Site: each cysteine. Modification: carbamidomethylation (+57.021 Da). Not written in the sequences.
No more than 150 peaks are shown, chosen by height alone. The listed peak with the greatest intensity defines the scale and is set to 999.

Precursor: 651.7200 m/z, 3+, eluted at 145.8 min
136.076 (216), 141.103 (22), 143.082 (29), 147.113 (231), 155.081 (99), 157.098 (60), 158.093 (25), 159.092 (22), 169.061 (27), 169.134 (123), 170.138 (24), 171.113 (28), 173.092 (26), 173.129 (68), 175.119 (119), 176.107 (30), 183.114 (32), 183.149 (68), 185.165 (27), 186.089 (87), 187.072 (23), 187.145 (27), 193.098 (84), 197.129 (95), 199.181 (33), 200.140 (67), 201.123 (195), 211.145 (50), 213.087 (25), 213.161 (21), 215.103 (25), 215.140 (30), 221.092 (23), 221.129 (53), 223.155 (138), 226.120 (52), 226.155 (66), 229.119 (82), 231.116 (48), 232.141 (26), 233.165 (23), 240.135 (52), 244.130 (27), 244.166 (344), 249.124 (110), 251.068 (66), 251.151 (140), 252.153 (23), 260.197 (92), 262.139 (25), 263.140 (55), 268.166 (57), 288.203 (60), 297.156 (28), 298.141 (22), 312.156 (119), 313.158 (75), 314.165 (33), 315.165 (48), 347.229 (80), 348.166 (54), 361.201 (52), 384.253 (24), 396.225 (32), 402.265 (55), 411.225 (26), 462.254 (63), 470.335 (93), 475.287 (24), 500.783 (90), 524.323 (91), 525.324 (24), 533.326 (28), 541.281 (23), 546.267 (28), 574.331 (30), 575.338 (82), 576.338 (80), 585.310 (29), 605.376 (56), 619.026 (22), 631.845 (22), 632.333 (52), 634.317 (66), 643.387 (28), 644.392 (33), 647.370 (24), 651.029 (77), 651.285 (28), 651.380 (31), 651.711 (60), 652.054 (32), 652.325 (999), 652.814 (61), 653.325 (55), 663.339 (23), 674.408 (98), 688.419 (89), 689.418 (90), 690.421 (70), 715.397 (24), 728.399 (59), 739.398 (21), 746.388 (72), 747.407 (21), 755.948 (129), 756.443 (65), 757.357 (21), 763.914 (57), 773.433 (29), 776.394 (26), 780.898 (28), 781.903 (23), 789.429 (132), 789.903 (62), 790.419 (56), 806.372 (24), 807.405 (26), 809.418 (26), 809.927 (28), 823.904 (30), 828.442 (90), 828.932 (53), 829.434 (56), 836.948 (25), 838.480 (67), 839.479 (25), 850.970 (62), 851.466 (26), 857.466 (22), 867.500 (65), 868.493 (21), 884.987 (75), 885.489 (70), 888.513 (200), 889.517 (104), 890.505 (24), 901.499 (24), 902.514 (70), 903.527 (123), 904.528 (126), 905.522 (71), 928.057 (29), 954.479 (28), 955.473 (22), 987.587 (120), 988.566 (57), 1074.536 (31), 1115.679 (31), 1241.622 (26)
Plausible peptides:
* VGSAKPGLQKVVDVLDSIK (99%)
Modified residues: none; Monoisotopic mass: 1952.1306 Da; Backbone bonds with an ion: 14 of 18; Species: Homo sapiens; Neutral mass: 1952.138 Da; Residues the ladder does not order: V1-G2, P6-Q9
Ion assignments:
147.113 → y1
157.098 → b2
226.120 → b3-H2O
244.130 → b3
260.197 → y2
268.166 → internal-PGL
297.156 → b4-H2O
315.165 → b4
347.229 → y3
396.225 → internal-PGLQ
411.225 → b9-NH3^2
462.254 → y4
524.323 → b11-H2O^2
533.326 → b11^2
575.338 → y5
674.408 → y6
755.948 → y14^2
789.429 → y7
838.480 → b9
839.479 → b9 13C
888.513 → y8
889.517 → y8 13C
890.505 → y17-NH3^2
987.587 → y9
1115.679 → y10

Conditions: Sample origin: Homo sapiens. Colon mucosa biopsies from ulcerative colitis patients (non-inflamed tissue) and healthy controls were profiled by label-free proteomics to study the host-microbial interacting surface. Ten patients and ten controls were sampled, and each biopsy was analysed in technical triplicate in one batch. The peptides come from proteins digested with trypsin. These are HCD spectra.